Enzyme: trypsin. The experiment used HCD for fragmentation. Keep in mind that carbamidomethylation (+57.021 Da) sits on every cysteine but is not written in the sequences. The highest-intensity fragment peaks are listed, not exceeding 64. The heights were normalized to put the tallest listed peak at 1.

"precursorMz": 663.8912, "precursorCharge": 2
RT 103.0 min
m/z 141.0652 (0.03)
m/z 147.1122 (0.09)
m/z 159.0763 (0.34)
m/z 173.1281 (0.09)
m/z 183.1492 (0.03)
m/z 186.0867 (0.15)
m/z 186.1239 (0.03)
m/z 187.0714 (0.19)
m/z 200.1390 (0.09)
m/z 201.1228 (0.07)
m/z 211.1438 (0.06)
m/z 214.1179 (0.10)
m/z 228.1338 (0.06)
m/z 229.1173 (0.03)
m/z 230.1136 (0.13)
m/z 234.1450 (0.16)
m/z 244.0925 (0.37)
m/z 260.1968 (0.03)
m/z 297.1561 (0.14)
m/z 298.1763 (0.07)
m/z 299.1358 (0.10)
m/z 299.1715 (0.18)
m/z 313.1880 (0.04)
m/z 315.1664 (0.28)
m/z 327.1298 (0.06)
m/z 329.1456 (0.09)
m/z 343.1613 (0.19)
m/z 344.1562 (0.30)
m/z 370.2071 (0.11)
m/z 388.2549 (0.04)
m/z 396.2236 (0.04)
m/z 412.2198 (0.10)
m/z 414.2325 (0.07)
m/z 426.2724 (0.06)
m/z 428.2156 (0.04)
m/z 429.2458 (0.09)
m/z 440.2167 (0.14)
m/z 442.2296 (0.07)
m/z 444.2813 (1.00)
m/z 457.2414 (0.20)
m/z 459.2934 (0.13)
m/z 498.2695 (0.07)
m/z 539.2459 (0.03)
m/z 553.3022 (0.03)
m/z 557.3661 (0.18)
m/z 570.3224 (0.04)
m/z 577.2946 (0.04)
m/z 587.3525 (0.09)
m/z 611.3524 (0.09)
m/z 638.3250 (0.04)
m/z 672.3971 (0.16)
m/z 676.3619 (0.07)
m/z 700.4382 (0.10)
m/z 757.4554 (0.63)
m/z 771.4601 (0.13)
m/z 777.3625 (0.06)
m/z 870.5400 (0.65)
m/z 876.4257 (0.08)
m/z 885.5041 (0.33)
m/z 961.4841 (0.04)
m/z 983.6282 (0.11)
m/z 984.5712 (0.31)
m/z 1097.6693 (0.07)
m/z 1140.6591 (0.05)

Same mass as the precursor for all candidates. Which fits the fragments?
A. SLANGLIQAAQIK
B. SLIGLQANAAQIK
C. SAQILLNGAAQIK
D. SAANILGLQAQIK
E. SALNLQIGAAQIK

Answer: D
The counts of b and y ions that match are 6 for A, 5 for B, 6 for C, 15 for D and 7 for E.

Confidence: 99%
Peaks accounted for:
mz,ion
141.0652,b2-H2O+
147.1122,y1+
159.0763,b2+
230.1136,b3+
260.1968,y2+
299.1715,internal-ANI
313.1880,internal-LQA
327.1298,b4-NH3+
344.1562,b4+
370.2071,internal-AANI
388.2549,y3+
429.2458,a5+
440.2167,b5-NH3+
457.2414,b5+
459.2934,y4+
553.3022,b6-NH3+
570.3224,b6+
587.3525,y5+
700.4382,y6+
757.4554,y7+
870.5400,y8+
983.6282,y9+
1097.6693,y10+